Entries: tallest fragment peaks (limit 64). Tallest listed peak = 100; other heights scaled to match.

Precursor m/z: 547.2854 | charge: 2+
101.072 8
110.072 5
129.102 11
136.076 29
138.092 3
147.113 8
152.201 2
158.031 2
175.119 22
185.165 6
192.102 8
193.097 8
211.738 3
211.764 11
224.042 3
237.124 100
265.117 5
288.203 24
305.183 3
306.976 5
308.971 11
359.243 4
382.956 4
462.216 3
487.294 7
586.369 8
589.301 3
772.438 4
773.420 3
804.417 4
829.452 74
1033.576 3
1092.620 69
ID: TYGGEVQAIR [0.99]
PTMs: none | Calculated monoisotopic mass: 1092.5564 Da | Error: -0.1 ppm | Explained intensity: 61% | Protein's organism: Bacillus subtilis | Stretches of unproven order: T1-Y2, G4-E5
What each peak is:
101.072 8 Imm-Q
110.072 5 ?
129.102 11 ?
136.076 29 Imm-Y
138.092 3 ?
147.113 8 ?
152.201 2 ?
158.031 2 ?
175.119 22 y1
185.165 6 ?
192.102 8 ?
193.097 8 ?
211.738 3 ?
211.764 11 ?
224.042 3 ?
237.124 100 a2
265.117 5 b2
288.203 24 y2
305.183 3 ?
306.976 5 ?
308.971 11 ?
359.243 4 y3
382.956 4 ?
462.216 3 ?
487.294 7 y4
586.369 8 y5
589.301 3 ?
772.438 4 y7
773.420 3 ?
804.417 4 ?
829.452 74 y8
1033.576 3 ?
1092.620 69 ?

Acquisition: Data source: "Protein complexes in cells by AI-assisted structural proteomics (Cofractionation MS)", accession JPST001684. Organism(s): Bacillus subtilis subsp. subtilis str. 168. Sample conditions: strain: 168. Proteolysis was carried out with trypsin. Analysis was carried out on Q Exactive.